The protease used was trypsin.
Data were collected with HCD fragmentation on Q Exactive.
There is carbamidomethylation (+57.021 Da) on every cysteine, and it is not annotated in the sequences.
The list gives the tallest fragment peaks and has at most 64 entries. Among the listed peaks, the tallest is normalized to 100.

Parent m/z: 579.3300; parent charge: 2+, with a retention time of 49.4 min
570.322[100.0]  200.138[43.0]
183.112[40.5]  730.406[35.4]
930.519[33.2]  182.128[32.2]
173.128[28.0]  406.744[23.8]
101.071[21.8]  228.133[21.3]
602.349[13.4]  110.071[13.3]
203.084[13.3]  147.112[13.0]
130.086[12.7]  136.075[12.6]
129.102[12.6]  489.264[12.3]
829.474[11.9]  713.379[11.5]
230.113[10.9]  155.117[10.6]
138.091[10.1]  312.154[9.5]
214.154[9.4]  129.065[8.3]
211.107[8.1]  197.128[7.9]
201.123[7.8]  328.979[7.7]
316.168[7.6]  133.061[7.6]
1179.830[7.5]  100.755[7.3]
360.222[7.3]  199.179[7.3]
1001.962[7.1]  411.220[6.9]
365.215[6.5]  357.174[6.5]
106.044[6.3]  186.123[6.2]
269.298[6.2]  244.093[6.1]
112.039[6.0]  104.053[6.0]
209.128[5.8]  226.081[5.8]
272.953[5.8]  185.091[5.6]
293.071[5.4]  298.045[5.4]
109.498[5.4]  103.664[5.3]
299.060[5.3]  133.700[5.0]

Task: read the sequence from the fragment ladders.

Since the precursor at m/z 579.3300 has charge 2+, its neutral mass is 1156.645 Da.

y-ion series, C-terminus onward, starting at 19.018 (water plus a proton):
y1 147.112: +128.094 = K
y3 360.222: +213.110 = a gap consistent with G + R, or N + V
y4 489.264: +129.042 = E
y5 602.349: +113.085 = L/I
y6 730.406: +128.057 = Q
y7 829.474: +99.068 = V
y8 930.519: +101.045 = T
Taking the last y ion from MH+ leaves 227.13 = a gap consistent with A + R, or L/I + N, or Q + V

Putting the steps together: [gap 227.13]TVQLE[gap 213.110]K. This is not a full sequence. Each L may be isoleucine.

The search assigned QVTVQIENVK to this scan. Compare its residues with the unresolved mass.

QV accounts for the 227.13 gap (calc. 227.127).
NV accounts for the 213.110 gap (calc. 213.111).
Peptide mass: 1156.645 Da (calculated).

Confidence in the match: 99%
Ion assignments:
- 570.32: prec-H2O^2
- 200.14: a(2)
- 183.11: int VT-H2O
- 730.41: y(6)
- 930.52: y(8)
- 173.13: int VT-CO
- 101.07: a(1)
- 228.13: b(2)
- 602.35: y(5)
- 147.11: y(1)
- 130.09: y(1)-NH3
- 129.10: y(1)-H2O
- 489.26: y(4)
- 829.47: y(7)
- 713.38: y(6)-NH3
- 312.15: b(3)-NH3
- 211.11: b(2)-NH3
- 201.12: int VT
- 360.22: y(3)
- 411.22: b(4)-NH3
- 357.17: int IEN
- 244.09: int EN
- 226.08: int EN-H2O